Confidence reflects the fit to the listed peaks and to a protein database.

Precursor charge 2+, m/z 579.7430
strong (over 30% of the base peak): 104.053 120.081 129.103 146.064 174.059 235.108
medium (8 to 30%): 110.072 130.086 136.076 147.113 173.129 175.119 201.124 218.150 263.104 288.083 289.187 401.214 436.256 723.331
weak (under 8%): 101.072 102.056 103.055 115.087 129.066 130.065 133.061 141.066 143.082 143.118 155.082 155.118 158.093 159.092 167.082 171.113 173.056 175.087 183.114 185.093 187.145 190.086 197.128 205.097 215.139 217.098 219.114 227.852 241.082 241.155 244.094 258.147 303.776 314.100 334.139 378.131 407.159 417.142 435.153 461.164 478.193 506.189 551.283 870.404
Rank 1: [Acetyl]-MDFGDDFAAK - 0.99
Chemical formula: C51H71N11O18S
Calculated mass: 1157.4699 Da
Error: +1.3 ppm
Share of listed intensity explained: 68%
Bonds covered: 8 of 9
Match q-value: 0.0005
Taxon: Drosophila melanogaster
Fragment ions:
  104.05 immonium M
  115.09 internal-AA-CO
  120.08 immonium F
  129.10 y1-H2O
  130.09 y1-NH3
  143.08 internal-AA
  146.06 a1
  147.11 y1
  173.06 internal-GD
  174.06 b1
  201.12 y2-NH3
  205.10 internal-FG
  218.15 y2
  219.11 internal-FA
  235.11 internal-DF-CO
  263.10 internal-DF
  288.08 internal-GDD
  289.19 y3
  334.14 internal-DFA
  378.13 internal-DDF
  435.15 internal-DFGD
  436.26 y4
  551.28 y5
  723.33 y7
  870.40 y8

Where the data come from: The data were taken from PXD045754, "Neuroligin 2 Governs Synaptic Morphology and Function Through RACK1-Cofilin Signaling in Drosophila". The sample originates from Drosophila melanogaster. Recorded for this sample: extract: affinity pull-down. The proteins had been digested by trypsin. The mass spectrometer used was Q Exactive, with HCD as the fragmentation method.